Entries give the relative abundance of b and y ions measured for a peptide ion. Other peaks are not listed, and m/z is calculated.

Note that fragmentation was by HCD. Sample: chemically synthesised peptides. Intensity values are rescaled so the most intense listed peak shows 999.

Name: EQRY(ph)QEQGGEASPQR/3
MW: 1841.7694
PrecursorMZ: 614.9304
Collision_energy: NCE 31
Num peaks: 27
175.119 60 y1
200.619 80 y3²⁺
244.135 30 y4²⁺
258.108 90 b2
303.178 30 y2
393.153 60 b5²⁺
400.230 370 y3
414.210 20 b3
457.674 80 b6²⁺
487.262 440 y4
521.703 50 b7²⁺
550.214 40 b8²⁺
558.299 679 y5
578.725 30 b9²⁺
643.246 30 b10²⁺
657.239 60 b4
687.342 210 y6
744.363 370 y7
785.298 120 b5
793.341 110 y13²⁺
801.385 999 y8
914.340 170 b6
929.444 140 y9
1042.399 40 b7
1058.486 40 y10
1099.420 20 b8
1156.442 10 b9

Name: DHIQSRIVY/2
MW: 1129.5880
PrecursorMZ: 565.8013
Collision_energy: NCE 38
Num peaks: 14
182.081 170 y1
253.093 999 b2
281.150 20 y2
366.177 130 b3
369.188 190 b6²⁺
425.730 30 b7²⁺
494.236 30 b4
508.288 40 y8²⁺
550.335 30 y4
637.367 140 y5
737.369 40 b6
765.425 500 y6
850.453 10 b7
878.509 509 y7

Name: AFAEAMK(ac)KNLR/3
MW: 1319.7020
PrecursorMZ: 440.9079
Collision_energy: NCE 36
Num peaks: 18
175.119 280 y1
219.113 380 b2
288.203 150 y2
290.150 20 b3
350.727 350 y5²⁺
402.246 450 y3
416.247 400 y6²⁺
419.193 30 b4
451.766 460 y7²⁺
516.287 150 y8²⁺
530.341 999 y4
551.805 250 y9²⁺
625.340 20 y10²⁺
700.446 969 y5
831.487 619 y6
902.524 779 y7
1031.567 140 y8
1102.604 30 y9

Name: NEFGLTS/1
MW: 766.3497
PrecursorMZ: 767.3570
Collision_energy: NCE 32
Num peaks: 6
207.098 230 y2
244.093 999 b2
391.161 649 b3
448.183 539 b4
524.271 80 y5
561.267 80 b5

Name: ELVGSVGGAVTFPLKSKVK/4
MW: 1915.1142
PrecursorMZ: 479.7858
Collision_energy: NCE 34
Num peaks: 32
147.113 240 y1
243.134 260 b2
246.181 120 y2
342.202 60 b3
351.747 10 y6²⁺
374.276 30 y3
382.913 60 y10³⁺
399.224 40 b4
400.274 999 y7²⁺
406.592 10 y11³⁺
461.308 140 y4
473.808 470 y8²⁺
477.629 10 y14³⁺
486.256 250 b5
524.332 989 y9²⁺
573.866 839 y10²⁺
585.324 30 b6
589.403 140 y5
609.384 250 y11²⁺
637.895 280 y12²⁺
642.346 20 b7
666.406 889 y13²⁺
699.367 30 b8
702.487 100 y6
715.940 60 y14²⁺
759.456 20 y15²⁺
770.404 20 b9
787.967 50 y16²⁺
799.540 999 y7
946.608 230 y8
1047.656 250 y9
1146.724 20 y10

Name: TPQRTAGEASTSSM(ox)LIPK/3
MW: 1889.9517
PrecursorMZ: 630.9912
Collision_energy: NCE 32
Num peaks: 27
147.113 156 y1
199.108 78 b2
244.166 999 y2
328.180 26 b6²⁺
356.690 78 b7²⁺
357.250 65 y3
421.212 285 b8²⁺
456.730 246 b9²⁺
470.334 26 y4
500.246 104 b10²⁺
590.300 26 y11²⁺
655.352 91 b6
704.401 143 y6
711.320 52 b14²⁺
712.374 65 b7
791.433 260 y7
824.404 26 b16²⁺
841.416 350 b8
846.933 26 y16²⁺
892.481 195 y8
895.459 26 y17²⁺
912.453 285 b9
979.513 195 y9
999.485 104 b10
1050.550 65 y10
1100.533 26 b11
1187.565 26 b12

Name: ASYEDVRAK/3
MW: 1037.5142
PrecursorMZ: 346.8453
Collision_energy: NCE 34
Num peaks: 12
147.113 50 y1
159.076 100 b2
218.150 60 y2
237.163 140 y4²⁺
294.677 30 y5²⁺
359.198 30 y6²⁺
374.251 140 y3
440.730 40 y7²⁺
473.319 999 y4
588.346 490 y5
717.389 509 y6
880.452 20 y7